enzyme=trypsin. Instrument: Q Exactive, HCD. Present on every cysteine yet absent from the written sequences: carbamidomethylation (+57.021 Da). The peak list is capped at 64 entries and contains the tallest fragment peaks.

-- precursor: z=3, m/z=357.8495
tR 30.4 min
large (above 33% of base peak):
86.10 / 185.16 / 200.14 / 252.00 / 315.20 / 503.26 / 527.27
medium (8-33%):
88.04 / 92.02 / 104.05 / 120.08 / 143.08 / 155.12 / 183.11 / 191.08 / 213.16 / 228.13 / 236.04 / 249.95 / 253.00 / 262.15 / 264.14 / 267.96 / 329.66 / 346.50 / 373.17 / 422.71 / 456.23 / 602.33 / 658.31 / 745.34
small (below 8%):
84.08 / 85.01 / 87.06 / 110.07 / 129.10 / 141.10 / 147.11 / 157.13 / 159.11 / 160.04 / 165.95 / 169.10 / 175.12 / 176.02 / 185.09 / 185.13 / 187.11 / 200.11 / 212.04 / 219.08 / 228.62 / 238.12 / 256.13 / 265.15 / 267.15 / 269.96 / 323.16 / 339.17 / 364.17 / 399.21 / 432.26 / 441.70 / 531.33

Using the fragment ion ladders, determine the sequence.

The 3+ precursor at m/z 357.8495 corresponds to a neutral mass of 1070.527 Da.

Starting from water plus a proton (19.018), the y series reads from the C-terminus:
y1 175.12: +156.10 = R
y2 262.15: +87.03 = S
y3 399.21: +137.06 = H
y4 456.23: +57.02 = G
y5 527.27: +71.04 = A
y6 658.31: +131.04 = M
y7 745.34: +87.03 = S
Delta (MH+ - last y): 326.19 = an unassigned stretch

The steps fix {326.19}SMAGHSR, where a mass stands for residues that they leave open.

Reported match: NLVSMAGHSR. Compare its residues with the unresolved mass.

NLV weighs 326.195, for the gap of 326.19.
The peptide's calculated mass is 1070.529 Da.

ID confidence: confident
Assignments: y1 at 175.12 | y2 at 262.15 | y3 at 399.21 | y3++ at 200.11 | y4 at 456.23 | y4++ at 228.62 | y5 at 527.27 | y5++ at 264.14 | y6 at 658.31 | y6++ at 329.66 | y7 at 745.34 | y7++ at 373.17 | y8++ at 422.71 | b2 at 228.13 | y7-H2O++ at 364.17 | a1 at 87.06 | a2 at 200.14 | imm(L/I) at 86.10 | imm(M) at 104.05 | imm(H) at 110.07